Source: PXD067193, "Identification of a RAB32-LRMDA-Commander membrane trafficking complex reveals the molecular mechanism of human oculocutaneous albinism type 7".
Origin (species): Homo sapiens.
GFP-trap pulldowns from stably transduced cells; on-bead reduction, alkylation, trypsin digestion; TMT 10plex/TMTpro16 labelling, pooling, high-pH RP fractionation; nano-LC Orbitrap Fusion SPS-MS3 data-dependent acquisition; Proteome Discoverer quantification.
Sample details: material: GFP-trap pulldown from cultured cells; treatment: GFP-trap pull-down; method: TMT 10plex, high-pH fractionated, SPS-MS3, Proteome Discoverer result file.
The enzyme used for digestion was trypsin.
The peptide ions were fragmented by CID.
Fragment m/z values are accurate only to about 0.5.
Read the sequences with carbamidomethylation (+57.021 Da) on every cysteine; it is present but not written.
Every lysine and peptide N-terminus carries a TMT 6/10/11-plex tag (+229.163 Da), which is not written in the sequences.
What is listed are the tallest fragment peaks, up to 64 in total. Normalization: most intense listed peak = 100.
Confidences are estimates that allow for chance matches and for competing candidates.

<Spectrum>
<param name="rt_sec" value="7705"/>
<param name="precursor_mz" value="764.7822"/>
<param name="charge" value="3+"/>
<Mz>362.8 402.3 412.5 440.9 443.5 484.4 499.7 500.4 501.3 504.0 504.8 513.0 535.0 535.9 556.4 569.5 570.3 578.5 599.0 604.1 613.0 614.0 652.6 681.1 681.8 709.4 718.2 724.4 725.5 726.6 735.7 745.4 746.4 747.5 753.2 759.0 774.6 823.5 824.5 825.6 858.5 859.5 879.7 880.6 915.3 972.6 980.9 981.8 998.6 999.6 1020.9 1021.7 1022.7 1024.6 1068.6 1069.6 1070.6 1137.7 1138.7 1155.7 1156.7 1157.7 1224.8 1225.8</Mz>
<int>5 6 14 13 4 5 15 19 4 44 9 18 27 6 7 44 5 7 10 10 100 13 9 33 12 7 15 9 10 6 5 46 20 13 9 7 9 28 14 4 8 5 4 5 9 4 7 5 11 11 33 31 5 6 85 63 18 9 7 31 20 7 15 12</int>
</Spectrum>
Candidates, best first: {"VINPAVGSGLSPLLPLAMSAR": 0.99}
Mods: only the fixed ones; Monoisotopic mass: 2291.3238 Da; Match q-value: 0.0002; Species: Homo sapiens; Observed mass: 2291.325 Da
What each peak is: 613.0 is b11^2, 1068.6 is y10, 1069.6 is y10 isotope, 745.4 is y7, 569.5 is b10^2, 1155.7 is y11, 823.5 is b6, 535.0 is y10^2, 746.4 is y7 isotope, 1156.7 is y11 isotope, 718.2 is b13^2, 1224.8 is b11, 824.5 is b6 isotope, 440.9 is b7^2, 1225.8 is b11 isotope, 774.6 is b14^2, 915.3 is b17^2, 724.4 is b5, 1137.7 is b10, 652.6 is b12-18^2, 858.5 is y8, 556.4 is b3, 578.5 is y11^2, 1138.7 is b10 isotope, 1024.6 is b9, 880.6 is b7, 859.5 is y8 isotope, 735.7 is y15^2, 879.7 is b16^2